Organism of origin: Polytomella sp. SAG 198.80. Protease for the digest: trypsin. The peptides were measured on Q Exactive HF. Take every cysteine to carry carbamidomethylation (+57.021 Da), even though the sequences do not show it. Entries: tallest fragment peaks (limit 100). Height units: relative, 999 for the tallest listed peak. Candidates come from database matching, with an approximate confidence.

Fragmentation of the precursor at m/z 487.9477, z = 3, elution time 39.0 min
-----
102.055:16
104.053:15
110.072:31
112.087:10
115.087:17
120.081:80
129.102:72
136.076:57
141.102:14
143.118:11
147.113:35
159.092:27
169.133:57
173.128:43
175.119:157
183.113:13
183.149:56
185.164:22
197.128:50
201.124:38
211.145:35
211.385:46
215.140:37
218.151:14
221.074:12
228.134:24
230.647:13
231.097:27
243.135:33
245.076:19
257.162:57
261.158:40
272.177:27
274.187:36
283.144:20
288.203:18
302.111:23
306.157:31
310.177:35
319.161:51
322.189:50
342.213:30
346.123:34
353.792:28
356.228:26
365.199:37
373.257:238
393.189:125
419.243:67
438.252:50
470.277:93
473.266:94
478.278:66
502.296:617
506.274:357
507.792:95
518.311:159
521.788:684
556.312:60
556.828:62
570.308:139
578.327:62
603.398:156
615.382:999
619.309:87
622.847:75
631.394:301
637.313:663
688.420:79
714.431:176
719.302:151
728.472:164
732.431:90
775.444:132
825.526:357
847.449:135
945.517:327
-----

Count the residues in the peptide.
It contains 13 residues.

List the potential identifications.
1. SPAHIMPLLEVVR: firm, 99%

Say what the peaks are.
102.055 imm(E); 104.053 imm(M); 110.072 imm(H); 112.087 imm(R-NH3); 175.119 y1; 183.149 internal PL-CO; 211.145 internal PL; 215.140 internal LE-CO; 228.134 a3; 243.135 internal LE; 257.162 y2-NH3; 274.187 y2; 306.157 internal PAH; 319.161 b6^2+; 322.189 internal AHI; 356.228 y3-NH3; 373.257 y3; 393.189 b4; 419.243 internal PAHI; 470.277 y8-NH3^2+; 478.278 a5; 502.296 y4; 506.274 b5; 615.382 y5; 619.309 b6-H2O; 637.313 b6; 728.472 y6; 825.526 y7; 847.449 b8

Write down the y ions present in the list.
y1, y2, y3, y4, y5, y6 and y7.

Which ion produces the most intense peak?
The signal at m/z 615.382 corresponds to y5, namely the last 5 residues (LEVVR), charge 1+.

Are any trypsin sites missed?
No missed sites.